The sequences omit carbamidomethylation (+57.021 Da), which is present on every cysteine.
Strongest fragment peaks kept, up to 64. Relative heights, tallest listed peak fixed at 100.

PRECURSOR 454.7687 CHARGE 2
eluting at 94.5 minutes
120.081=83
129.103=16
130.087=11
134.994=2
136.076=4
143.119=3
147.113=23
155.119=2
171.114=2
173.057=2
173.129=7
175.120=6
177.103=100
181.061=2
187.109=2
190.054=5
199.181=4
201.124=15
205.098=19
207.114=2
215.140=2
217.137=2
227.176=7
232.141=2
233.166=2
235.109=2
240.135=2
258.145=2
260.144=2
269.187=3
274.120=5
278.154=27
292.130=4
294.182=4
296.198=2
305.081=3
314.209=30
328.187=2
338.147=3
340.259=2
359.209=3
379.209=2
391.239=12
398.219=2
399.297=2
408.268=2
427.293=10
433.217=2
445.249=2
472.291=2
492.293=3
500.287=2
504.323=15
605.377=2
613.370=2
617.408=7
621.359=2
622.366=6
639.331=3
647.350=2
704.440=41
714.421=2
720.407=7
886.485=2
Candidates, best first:
* GFSLLIMK [0.99]
Mods: none; Elemental formula: C43H73N9O10S; Monoisotopic mass: 907.5201 Da; Intensity explained: 82%; From protein: Receptor tyrosine-protein kinase erbB-3 (ERBB3, P21860); Order not fixed by the main ion series: G1-F2
Labelled peaks: 120.081 imm F, 129.103 y1-H2O+, 130.087 y1-NH3+, 147.113 y1+, 173.129 int. SL-CO, 177.103 a2+, 199.181 int. LL-CO, 201.124 int. SL, 205.098 b2+, 207.114 int. FS-CO, 227.176 int. LL, 235.109 int. FS, 260.144 y2-H2O+, 274.120 b3-H2O+, 278.154 y2+, 292.130 b3+, 296.198 int. SLL-H2O, 314.209 int. SLL, 340.259 int. LLI, 391.239 y3+, 427.293 int. SLLI, 500.287 b5-H2O+, 504.323 y4+, 613.370 b6-H2O+, 617.408 y5+, 704.440 y6+

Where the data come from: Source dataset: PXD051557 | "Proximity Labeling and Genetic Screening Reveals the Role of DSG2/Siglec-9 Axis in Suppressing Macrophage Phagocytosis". The sample analysed here came from Homo sapiens. Recorded for this sample: strain: A375 melanoma cell line; material: cells; extract: streptavidin enrichment of biotinylated proteins. The protease here was trypsin. The measurements used Q Exactive as the mass spectrometer and HCD for fragmentation.